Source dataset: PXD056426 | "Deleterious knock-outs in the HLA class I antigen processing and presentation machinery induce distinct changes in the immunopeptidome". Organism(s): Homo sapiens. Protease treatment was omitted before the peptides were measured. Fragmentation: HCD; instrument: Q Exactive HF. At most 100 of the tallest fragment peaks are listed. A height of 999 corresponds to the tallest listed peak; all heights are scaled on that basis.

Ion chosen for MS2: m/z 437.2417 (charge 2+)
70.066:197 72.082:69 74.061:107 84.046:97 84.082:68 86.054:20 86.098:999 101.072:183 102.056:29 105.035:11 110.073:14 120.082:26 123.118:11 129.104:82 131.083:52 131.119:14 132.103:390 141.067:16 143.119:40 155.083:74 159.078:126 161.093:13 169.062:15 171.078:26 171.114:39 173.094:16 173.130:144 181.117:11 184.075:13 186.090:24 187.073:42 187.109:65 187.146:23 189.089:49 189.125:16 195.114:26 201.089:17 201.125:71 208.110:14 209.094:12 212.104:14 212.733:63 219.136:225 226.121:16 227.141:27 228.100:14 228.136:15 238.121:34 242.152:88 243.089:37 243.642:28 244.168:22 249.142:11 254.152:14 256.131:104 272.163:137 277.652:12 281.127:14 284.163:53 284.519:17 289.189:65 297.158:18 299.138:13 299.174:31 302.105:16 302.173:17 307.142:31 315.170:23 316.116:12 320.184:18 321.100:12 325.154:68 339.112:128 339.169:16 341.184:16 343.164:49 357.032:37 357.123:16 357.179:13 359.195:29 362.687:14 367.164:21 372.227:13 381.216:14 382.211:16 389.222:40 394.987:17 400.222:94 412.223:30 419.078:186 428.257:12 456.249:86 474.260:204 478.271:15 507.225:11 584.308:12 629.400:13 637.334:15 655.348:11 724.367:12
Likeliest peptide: TGIQPGTSL
ID confidence: 99%
Mods: none | Precursor mass error: +9.7 ppm | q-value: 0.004 | Protein: CAAX prenyl protease 2 (RCE1, Q9Y256) | Location: 93-101 | Neutral mass: 872.469 Da | Stretches of unproven order: T1-G2, P5-G6
What each peak is: 86.098: L/I immonium | 132.103: y1 | 219.136: y2 | 474.260: y5 | 70.066: P immonium | 101.072: Q immonium | 272.163: b3 | 159.078: b2 | 74.061: a1 | 256.131: int. PGT | 84.046: Q-NH3 immonium | 400.222: b4 | 242.152: int. IQ | 456.249: y5-H2O | 155.083: int. PG | 201.125: y2-H2O | 131.083: a2 | 189.089: int. TS | 343.164: int. PGTS | 143.119: int. GI-CO | 171.114: int. GI | 238.121: int. PGT-H2O | 299.174: int. GIQ | 359.195: y4-H2O | 171.078: int. TS-H2O | 244.168: a3 | 320.184: y3 | 302.173: y3-H2O | 226.121: int. QP | 141.067: b2-H2O | 382.211: b4-H2O | 637.334: b7-H2O | 254.152: b3-H2O | 161.093: int. TS-CO | 372.227: a4 | 584.308: y6-H2O | 724.367: b8-H2O | 655.348: b7